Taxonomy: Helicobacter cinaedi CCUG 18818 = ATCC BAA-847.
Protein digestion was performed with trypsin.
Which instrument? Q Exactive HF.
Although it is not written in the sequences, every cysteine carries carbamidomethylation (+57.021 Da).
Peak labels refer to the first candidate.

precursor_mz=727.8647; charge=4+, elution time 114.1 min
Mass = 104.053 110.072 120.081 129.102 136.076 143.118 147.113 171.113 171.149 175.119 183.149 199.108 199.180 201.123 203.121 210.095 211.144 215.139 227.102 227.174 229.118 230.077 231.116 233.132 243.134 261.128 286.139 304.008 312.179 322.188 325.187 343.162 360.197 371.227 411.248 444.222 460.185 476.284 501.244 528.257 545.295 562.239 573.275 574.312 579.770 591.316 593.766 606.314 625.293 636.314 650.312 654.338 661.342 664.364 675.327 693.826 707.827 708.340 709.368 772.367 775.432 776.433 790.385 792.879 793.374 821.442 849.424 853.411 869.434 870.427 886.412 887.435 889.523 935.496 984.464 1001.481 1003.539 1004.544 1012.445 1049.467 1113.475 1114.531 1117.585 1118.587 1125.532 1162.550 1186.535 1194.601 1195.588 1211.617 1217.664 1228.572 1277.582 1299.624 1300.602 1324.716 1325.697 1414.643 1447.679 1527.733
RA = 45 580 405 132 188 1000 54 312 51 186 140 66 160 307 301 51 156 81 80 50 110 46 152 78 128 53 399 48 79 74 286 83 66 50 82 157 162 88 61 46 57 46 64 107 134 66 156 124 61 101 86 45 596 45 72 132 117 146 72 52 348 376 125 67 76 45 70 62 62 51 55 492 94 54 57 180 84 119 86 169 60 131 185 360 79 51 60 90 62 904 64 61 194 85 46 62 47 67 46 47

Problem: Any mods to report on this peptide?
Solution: No reportable modification.

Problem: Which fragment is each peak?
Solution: {"175.119": "y1 +R", "312.179": "y2 +H", "411.248": "y3 +V", "574.312": "y4 +Y", "661.342": "y5 +S", "790.385": "y6 +E", "887.435": "y7 +P", "444.222": "y7++", "1001.481": "y8 +N", "501.244": "y8++", "1211.617": "y10 +PL", "606.314": "y10++", "1324.716": "y11 +I", "171.113": "b2 +GL", "286.139": "b3 +D", "1447.679": "b13", "792.879": "b14++ +H", "849.424": "b15++ +I", "772.367": "y6-H2O", "869.434": "y7-H2O", "984.464": "y8-NH3", "1194.601": "y10-NH3", "654.338": "y11-NH3++", "143.118": "a2", "183.149": "internal-IP-CO", "199.108": "internal-PE-CO", "201.123": "internal-IS", "211.144": "internal-IP", "227.102": "internal-PE", "229.118": "internal-LD", "325.187": "internal-PLN", "528.257": "internal-NYHI", "562.239": "internal-FNYH", "110.072": "Imm-H", "120.081": "Imm-F", "136.076": "Imm-Y", "793.374": "b14++ isotope"}

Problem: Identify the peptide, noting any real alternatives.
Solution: GLDISDVSHVFNYHIPLNPESYVHR [very strong]

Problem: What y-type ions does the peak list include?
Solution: y1, y2, y3, y4, y5, y6, y7, y8, y10 and y11.

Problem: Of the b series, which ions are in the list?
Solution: b2, b3, b13, b14 and b15.

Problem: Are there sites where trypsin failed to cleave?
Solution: Zero missed sites.